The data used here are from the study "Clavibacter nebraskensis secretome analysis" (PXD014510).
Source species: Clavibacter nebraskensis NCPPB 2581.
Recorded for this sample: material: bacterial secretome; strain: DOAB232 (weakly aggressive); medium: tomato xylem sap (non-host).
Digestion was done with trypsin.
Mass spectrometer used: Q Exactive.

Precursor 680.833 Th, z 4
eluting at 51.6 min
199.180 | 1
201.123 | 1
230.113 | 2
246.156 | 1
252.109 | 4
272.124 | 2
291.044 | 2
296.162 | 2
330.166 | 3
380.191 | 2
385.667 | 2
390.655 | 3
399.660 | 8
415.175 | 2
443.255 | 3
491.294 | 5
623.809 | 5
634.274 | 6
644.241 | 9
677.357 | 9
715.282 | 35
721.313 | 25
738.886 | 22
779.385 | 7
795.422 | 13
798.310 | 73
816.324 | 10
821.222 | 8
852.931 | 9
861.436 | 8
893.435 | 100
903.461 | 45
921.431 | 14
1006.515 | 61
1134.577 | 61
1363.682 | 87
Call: NHYDNATVTDLITQQLSEADSTKR
Probability: 99%
Monoisotopic mass: 2719.3049 Da
Matched intensity: 86%
Source protein: Peptide ABC transporter, substrate-binding protein (CMN_01565, A0AAI8ZIE9)
Protein positions: 476-499
Neutral mass: 2719.303 Da
Order taken from the database: N1-H2, D4-N5, T13-Q14, S17-E18, A19-D20, S21-R24
Annotation: y4 at 491.29, y6 +AD at 677.36, y8 +SE at 893.44, y9 +L at 1006.52, y10 +Q at 1134.58, y12 +TQ at 1363.68, y13^2 +I at 738.89, y14^2 +L at 795.42, y15^2 +D at 852.93, y16^2 +T at 903.46, b2 +NH at 252.11, b3 +Y at 415.18, b5 +DN at 644.24, b6 +A at 715.28, b7 +T at 816.32, b7-H2O at 798.31, b7-H2O^2 at 399.66, int TV at 201.12, int TQ at 230.11, int TDL at 330.17